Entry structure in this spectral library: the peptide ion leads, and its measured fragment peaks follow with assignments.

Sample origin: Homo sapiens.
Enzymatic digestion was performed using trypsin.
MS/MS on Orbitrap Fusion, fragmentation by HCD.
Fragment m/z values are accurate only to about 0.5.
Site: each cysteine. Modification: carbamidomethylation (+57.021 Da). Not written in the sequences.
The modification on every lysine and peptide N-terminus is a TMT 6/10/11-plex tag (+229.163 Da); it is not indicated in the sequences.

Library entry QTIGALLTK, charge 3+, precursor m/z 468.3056
| 166.04 | 29 |;
| 175.14 | 8 |;
| 187.18 | 6 |;
| 199.21 | 6 |;
| 215.23 | 9 |;
| 230.21 | 37 | b2(2+);
| 248.10 | 5 |;
| 272.94 | 6 |;
| 277.14 | 7 |;
| 279.22 | 6 |;
| 284.86 | 8 |;
| 286.82 | 7 |;
| 315.21 | 6 | b4(2+);
| 329.25 | 8 |;
| 330.24 | 7 |;
| 331.33 | 5 |;
| 343.34 | 6 |;
| 344.26 | 13 |;
| 358.24 | 22 | b1 or y1-18;
| 359.29 | 12 |;
| 361.21 | 11 |;
| 376.36 | 79 | y1;
| 377.33 | 9 | y1 13C;
| 430.36 | 13 |;
| 433.31 | 10 |;
| 451.28 | 6 |;
| 458.38 | 7 |;
| 459.35 | 31 | b2;
| 460.33 | 5 |;
| 473.43 | 6 |;
| 476.37 | 6 |;
| 477.37 | 100 | y2;
| 478.37 | 19 | y2 13C;
| 487.44 | 19 |;
| 489.41 | 5 |;
| 490.26 | 10 |;
| 498.30 | 21 |;
| 504.39 | 10 |;
| 516.37 | 5 |;
| 533.36 | 13 |;
| 543.45 | 7 |;
| 544.39 | 46 | a3;
| 572.48 | 28 | b3 or y3-18;
| 573.43 | 8 |;
| 586.49 | 12 |;
| 590.47 | 36 | y3;
| 591.48 | 11 | y3 13C;
| 603.43 | 11 |;
| 611.49 | 8 | b4-18;
| 628.46 | 8 |;
| 629.45 | 87 | b4;
| 630.48 | 16 | b4 13C;
| 657.50 | 42 |;
| 672.48 | 19 |;
| 673.50 | 6 |;
| 700.48 | 98 | b5;
| 701.49 | 27 | b5 13C;
| 703.58 | 5 | y4;
| 707.45 | 18 |;
| 770.55 | 8 |;
| 785.65 | 6 |;
| 786.57 | 10 |;
| 813.57 | 41 | b6;
| 814.60 | 15 | b6 13C
How sure: 99%